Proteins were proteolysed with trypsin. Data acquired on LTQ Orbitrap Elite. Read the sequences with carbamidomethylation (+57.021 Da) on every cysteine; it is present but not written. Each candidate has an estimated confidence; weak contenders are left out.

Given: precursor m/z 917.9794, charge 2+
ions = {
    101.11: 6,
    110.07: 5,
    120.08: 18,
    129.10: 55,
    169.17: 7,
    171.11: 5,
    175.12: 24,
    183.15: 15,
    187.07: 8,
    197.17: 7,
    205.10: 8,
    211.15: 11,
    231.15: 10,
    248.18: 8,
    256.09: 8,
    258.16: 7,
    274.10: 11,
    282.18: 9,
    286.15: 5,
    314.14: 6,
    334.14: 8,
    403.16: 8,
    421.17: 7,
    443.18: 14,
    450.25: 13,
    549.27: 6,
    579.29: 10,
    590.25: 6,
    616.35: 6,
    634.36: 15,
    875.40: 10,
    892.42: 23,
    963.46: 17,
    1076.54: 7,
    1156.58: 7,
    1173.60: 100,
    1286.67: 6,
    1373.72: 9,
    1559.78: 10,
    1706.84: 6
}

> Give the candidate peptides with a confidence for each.
1. KFGESIPIAPSEEFQR 99%

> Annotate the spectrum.
ion	m/z
a1	101.11
F immonium	120.08
y1	175.12
IP-CO internal	183.15
GE internal	187.07
FG internal	205.10
IP internal	211.15
a2	248.18
GES-H2O internal	256.09
b2-H2O	258.16
GES internal	274.10
PIA internal	282.18
y2-NH3	286.15
PSE internal	314.14
FGE internal	334.14
FGES internal	421.17
PSEE internal	443.18
y3	450.25
b5	549.27
y4	579.29
PSEEF internal	590.25
y7-NH3	875.40
y7	892.42
y8	963.46
y9	1076.54
y10-NH3	1156.58
y10	1173.60
y11	1286.67
y12	1373.72
y14	1559.78
y15	1706.84